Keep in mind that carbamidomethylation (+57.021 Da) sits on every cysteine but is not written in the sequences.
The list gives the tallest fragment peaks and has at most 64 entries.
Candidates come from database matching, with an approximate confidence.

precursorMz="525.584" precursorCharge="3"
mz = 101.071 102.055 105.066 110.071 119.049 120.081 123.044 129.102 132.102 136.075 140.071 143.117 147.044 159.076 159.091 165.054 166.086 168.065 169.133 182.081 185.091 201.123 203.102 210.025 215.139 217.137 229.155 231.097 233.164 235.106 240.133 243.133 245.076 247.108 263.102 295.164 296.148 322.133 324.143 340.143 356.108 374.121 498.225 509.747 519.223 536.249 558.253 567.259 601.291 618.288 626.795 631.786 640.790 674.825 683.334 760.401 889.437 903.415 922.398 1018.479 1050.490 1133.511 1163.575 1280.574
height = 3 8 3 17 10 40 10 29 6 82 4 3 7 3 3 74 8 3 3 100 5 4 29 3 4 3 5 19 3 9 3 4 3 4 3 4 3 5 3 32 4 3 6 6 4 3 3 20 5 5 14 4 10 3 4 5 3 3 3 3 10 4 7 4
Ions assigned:
  182.081 y1 +Y
  295.164 y2 +L
  231.097 b2 +TE
  519.223 b4 +KC
  760.401 b6 +KL
  889.437 b7 +E
  1018.479 b8 +E
  509.747 b8²⁺
  1133.511 b9 +D
  567.259 b9²⁺
  1280.574 b10 +F
  640.790 b10²⁺
  558.253 b9-H2O²⁺
  631.786 b10-H2O²⁺
  203.102 a2
  215.139 internal-LE-CO
  235.106 internal-DF-CO
  243.133 internal-LE
  245.076 internal-ED
  263.102 internal-DF
  356.108 internal-EED-H2O
  374.121 internal-EED
  102.055 E immonium
  120.081 F immonium
  136.075 Y immonium
Interpretation: TEKCKLEEDFLY (near certain)
PTMs: only the fixed ones
Elemental formula: C70H107N15O24S
Cleavages seen: 8 of 11
Organism: Homo sapiens

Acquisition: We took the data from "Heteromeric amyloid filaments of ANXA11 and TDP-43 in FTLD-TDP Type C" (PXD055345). Source organism: Homo sapiens. Sarkosyl-insoluble filaments, HFIP disassembly, urea, reduction/alkylation, chymotrypsin digestion, STAGE-tip fractionation (5-60% MeCN), nanoLC C18, Q Exactive Plus, DDA top15. Experimental condition: material: prefrontal cortex, sarkosyl-insoluble filament extract; clinical group: FTLD-TDP type C; extract: sarkosyl-insoluble, chymotrypsin digest; fraction: 1. The protein sample was treated with chymotrypsin for digestion. Setup: Q Exactive Plus, HCD.